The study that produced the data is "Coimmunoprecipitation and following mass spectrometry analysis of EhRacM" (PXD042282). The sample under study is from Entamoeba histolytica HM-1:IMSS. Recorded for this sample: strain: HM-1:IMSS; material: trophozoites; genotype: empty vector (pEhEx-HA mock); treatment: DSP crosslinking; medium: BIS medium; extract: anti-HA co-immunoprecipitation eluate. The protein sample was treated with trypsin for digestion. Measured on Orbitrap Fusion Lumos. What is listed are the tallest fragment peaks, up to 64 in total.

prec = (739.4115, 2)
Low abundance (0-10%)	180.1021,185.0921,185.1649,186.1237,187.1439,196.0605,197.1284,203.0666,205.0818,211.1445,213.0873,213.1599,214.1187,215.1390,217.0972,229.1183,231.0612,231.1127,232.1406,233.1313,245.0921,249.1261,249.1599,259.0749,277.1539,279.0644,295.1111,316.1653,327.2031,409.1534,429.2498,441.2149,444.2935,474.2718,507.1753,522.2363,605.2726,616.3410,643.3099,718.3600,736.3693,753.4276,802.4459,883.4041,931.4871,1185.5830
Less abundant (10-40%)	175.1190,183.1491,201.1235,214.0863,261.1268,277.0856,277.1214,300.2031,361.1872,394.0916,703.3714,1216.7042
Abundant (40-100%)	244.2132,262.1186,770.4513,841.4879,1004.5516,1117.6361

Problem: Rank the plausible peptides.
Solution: FNVLYAPITGLNR - 0.99

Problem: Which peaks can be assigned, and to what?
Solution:
  175.12 y1
  183.15 internal-PI-CO
  185.16 internal-VL-CO
  186.12 internal-NV-CO
  187.14 internal-IT-CO
  197.13 internal-IT-H2O
  211.14 internal-PI
  213.16 internal-VL
  214.12 internal-NV
  215.14 internal-IT
  245.09 b2-NH3
  249.16 internal-LY-CO
  262.12 b2
  277.15 internal-LY
  327.20 internal-NVL
  361.19 b3
  474.27 b4
  753.43 y7-NH3
  770.45 y7
  841.49 y8
  1004.55 y9
  1117.64 y10
  1216.70 y11

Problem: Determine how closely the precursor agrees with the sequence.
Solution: The calculated m/z equals 739.4117; accordingly, the error equals -0.3 ppm.

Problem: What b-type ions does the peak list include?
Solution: b2, b3 and b4.

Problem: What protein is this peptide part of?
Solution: Protein kinase domain containing protein (EHI_180660, C4MA39), residues 214 to 226.

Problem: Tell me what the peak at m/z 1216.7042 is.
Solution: m/z 1216.7042 corresponds to y11, i.e. the last 11 residues (VLYAPITGLNR), charge 1+.